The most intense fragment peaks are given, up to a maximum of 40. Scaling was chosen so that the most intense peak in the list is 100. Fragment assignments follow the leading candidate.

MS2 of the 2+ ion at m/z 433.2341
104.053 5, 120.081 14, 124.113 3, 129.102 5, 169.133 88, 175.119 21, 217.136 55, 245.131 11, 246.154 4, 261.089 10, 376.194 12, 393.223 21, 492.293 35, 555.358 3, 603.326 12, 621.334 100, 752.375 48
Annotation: 175.119 is y1+, 246.154 is y2+, 393.223 is y3+, 492.293 is y4+, 621.334 is y5+, 752.375 is y6+, 245.131 is b2+, 376.194 is y3-NH3+, 603.326 is y5-H2O+, 217.136 is a2+, 261.089 is int ME, 104.053 is imm(M), 120.081 is imm(F)
Interpretation: LMEVFAR (firm, 99%)
PTMs: none; Molecular formula: C39H64N10O10S; Calculated monoisotopic mass: 864.4528 Da; Precursor mass error: +1.0 ppm; Matched intensity: 78%; Bond coverage: 6 of 6; Protein: ParA family protein (VC_2773, Q9KNG6); Residues: 98-104; Organism: Vibrio cholerae

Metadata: Source organism: Vibrio cholerae O1 biovar El Tor str. N16961. Recorded for this sample: material: cell lysate immunoprecipitate; genotype: wild type with SPA-tagged vcdP over-expression plasmid; treatment: anti-FLAG pull-down; medium: LB; time: mid-log phase. Protein digestion was performed with trypsin. Spectra from Q Exactive Plus, fragmentation method HCD.